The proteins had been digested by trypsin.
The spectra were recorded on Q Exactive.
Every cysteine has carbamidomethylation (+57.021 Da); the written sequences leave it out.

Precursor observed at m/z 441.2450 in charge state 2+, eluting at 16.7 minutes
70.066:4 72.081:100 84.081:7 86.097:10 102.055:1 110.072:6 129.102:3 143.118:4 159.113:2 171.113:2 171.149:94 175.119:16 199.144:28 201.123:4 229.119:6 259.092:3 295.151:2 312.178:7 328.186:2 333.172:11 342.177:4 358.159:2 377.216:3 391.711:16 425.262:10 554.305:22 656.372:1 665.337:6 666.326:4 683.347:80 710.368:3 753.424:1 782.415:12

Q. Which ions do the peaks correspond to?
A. y1 at 175.119, y2 at 312.178, y3 at 425.262, y4 at 554.305, y5 at 683.347, y5(2+) at 342.177, y6 at 782.415, y6(2+) at 391.711, b2 at 199.144, b3 at 328.186, y2-17 at 295.151, y5-18 at 665.337, y5-17 at 666.326, y5-18(2+) at 333.172, a2 at 171.149, internal-VE-28 at 201.123, internal-VE at 229.119, internal-EE at 259.092, internal-VEE at 358.159, imm. V at 72.081, imm. L/I at 86.097, imm. E at 102.055, imm. H at 110.072

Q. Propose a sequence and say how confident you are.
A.
1) VVEEIHR, probability 99%

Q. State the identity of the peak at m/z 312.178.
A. The peak at m/z 312.178 is the ion y2, which here means the last 2 residues (HR), charge 1+.

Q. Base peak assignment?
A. The signal at m/z 72.081 is annotated imm. V: the immonium ion of valine.